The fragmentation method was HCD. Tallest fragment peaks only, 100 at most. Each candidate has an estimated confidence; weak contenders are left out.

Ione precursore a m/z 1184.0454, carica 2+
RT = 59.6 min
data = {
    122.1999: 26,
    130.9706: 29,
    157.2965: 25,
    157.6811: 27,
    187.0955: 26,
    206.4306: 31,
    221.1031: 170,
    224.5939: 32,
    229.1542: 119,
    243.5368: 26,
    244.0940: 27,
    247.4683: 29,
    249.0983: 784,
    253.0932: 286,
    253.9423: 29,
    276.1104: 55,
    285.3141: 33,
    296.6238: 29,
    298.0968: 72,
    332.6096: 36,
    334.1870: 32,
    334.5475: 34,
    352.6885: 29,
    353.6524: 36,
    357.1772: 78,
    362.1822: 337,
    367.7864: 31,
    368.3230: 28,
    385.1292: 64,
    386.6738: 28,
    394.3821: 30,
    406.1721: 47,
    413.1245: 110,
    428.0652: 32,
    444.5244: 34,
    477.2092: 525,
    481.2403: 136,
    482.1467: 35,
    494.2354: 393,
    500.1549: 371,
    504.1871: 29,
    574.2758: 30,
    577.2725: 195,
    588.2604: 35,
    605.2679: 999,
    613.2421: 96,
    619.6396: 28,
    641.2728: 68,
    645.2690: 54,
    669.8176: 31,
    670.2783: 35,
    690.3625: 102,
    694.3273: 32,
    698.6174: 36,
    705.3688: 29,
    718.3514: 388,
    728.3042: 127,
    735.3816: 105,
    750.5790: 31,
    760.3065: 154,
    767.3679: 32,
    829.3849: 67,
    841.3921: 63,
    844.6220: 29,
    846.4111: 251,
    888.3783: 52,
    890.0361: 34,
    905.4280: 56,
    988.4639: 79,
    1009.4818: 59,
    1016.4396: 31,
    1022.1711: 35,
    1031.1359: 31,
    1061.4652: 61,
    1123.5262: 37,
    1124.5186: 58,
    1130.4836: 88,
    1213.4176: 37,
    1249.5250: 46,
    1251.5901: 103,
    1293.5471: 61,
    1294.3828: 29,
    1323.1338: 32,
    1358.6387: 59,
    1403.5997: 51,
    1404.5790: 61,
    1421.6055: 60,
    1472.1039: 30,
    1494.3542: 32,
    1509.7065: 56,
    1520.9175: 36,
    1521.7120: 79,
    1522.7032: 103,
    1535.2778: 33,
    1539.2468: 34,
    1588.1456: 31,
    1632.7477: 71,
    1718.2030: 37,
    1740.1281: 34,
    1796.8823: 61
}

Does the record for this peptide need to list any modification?
Yes. Modification list: cyclisation to pyroglutamate on the N-terminus and carbamidomethylation on C15.

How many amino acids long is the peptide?
Residues: 19.

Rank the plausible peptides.
(-17.03)-QHLDQLQYNQQFLSC(+57.02)HDPI
Conf.: 99%
Other possibilities: none

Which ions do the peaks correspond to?
229.1542 → y2+
481.2403 → y4+
641.2728 → y5+
728.3042 → y6+
841.3921 → y7+
988.4639 → y8+
249.0983 → b2+
362.1822 → b3+
477.2092 → b4+
605.2679 → b5+
718.3514 → b6+
846.4111 → b7+
1009.4818 → b8+
1123.5262 → b9+
1251.5901 → b10+
829.3849 → b7-NH3+
1061.4652 → b17-NH3++
221.1031 → a2+
334.1870 → a3+
577.2725 → a5+
690.3625 → a6+
244.0940 → DQ internal
253.0932 → HD internal
298.0968 → C(+57.02)H internal
357.1772 → LDQ internal
385.1292 → SC(+57.02)H internal
406.1721 → QYN internal
413.1245 → C(+57.02)HD internal
494.2354 → HLDQ internal
500.1549 → SC(+57.02)HD internal